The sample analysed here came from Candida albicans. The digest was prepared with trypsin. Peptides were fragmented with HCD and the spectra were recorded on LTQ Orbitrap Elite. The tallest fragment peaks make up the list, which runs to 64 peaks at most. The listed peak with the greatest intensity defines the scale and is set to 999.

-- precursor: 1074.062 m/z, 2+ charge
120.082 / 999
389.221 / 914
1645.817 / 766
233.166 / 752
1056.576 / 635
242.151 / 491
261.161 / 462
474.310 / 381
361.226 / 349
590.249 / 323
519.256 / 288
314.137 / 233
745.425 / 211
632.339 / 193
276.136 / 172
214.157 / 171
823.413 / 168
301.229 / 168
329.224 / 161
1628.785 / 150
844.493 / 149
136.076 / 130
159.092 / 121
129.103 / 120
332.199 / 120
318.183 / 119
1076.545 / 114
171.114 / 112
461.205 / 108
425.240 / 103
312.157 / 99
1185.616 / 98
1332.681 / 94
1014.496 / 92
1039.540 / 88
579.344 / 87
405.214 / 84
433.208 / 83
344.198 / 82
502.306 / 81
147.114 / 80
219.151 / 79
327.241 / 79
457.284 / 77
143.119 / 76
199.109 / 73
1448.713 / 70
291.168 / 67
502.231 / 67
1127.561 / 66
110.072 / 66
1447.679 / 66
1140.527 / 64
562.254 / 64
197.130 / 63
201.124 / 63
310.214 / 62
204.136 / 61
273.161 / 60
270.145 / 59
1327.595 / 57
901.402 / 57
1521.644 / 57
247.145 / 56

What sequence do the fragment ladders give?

Since the precursor at m/z 1074.062 has charge 2+, its neutral mass is 2146.109 Da.

y ladder as read from the C-terminus, with water plus a proton (19.018) as the base:
y1 147.114: +128.096 = K
y2 204.136: +57.022 = G
y3 291.168: +87.032 = S
y4 405.214: +114.046 = N
y5 519.256: +114.042 = N
y6 632.339: +113.083 = L/I
y7 745.425: +113.086 = L/I
y8 844.493: +99.068 = V
y10 1056.576: +212.083 = a gap that may be D + P (this step gives no order)
y11 1185.616: +129.040 = E
y12 1332.681: +147.065 = F
y 1645.817: +313.136 = a gap of unknown composition
From the last y ion to the intact peptide (MH+): 501.30 = a gap of unknown composition

We read the b series from the N-terminus, starting from a proton (1.007):
b2 261.161: +260.154 = a gap that may be F + L/I (this step gives no order)
b3 332.199: +71.038 = A
b4 389.221: +57.022 = G
b5 502.306: +113.085 = L/I

These steps get as far as (260.154 Da)AGL(313.136 Da)FE(212.083 Da)VLLNNSGK, leaving the gaps open. Read L as L or I.

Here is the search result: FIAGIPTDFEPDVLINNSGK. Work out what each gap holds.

260.154 = FI (calculated 260.152)
313.136 = PTD (calculated 313.127)
212.083 = PD (calculated 212.080)
Whole peptide: calculated 2146.095 Da, measured 2146.109.

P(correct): 0.99
Peak assignments: 147.114 -> y1; 204.136 -> y2; 291.168 -> y3; 405.214 -> y4; 519.256 -> y5; 632.339 -> y6; 745.425 -> y7; 844.493 -> y8; 1056.576 -> y10; 1185.616 -> y11; 1332.681 -> y12; 1645.817 -> y15; 823.413 -> y15^2; 261.161 -> b2; 332.199 -> b3; 389.221 -> b4; 502.306 -> b5; 129.103 -> y1-18; 273.161 -> y3-18; 502.231 -> y5-17; 1039.540 -> y10-17; 1628.785 -> y15-17; 233.166 -> a2; 361.226 -> a4; 474.310 -> a5; 143.119 -> internal GI-28; 171.114 -> internal GI; 199.109 -> internal PT; 242.151 -> internal IAG; 312.157 -> internal PDV; 314.137 -> internal PTD; 425.240 -> internal PDVL; 461.205 -> internal PTDF; 590.249 -> internal PTDFE; 120.082 -> immonium F